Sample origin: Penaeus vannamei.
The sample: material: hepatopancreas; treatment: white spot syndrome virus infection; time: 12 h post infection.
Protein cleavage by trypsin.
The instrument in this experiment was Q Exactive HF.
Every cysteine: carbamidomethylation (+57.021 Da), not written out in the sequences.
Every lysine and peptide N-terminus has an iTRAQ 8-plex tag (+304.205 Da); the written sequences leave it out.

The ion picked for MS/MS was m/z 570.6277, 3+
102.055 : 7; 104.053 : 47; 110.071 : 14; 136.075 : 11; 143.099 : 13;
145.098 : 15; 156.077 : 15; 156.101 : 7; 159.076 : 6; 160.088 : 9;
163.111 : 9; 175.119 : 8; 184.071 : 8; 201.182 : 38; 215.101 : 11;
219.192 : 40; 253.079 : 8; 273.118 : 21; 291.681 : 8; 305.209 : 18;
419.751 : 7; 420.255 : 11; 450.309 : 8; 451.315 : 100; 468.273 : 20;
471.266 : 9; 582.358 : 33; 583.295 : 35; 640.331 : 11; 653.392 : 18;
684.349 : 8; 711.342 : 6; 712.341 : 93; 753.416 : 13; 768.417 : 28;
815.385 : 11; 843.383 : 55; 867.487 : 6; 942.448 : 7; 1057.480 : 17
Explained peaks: y1 (451.32); y2 (582.36); y2(2+) (291.68); y3 (653.39); y4 (768.42); y5 (867.49); b1 (468.27); b2 (583.30); b3 (712.34); b4 (843.38); b5 (942.45); b6 (1057.48); a3 (684.35); a4 (815.39); int(VD) (215.10); imm E (102.06); imm M (104.05); imm Y (136.08); intact tag (305.21)
Ranking:
* YDEMVDAMK	secure
Formula: C60[13C]14H120N16[15N]2O23S2 | Mass error: -0.7 ppm | Explained intensity: 66% | Bonds covered: 8 of 8 | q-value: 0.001 | Measured neutral mass: 1708.861 Da | Stretches of unproven order: none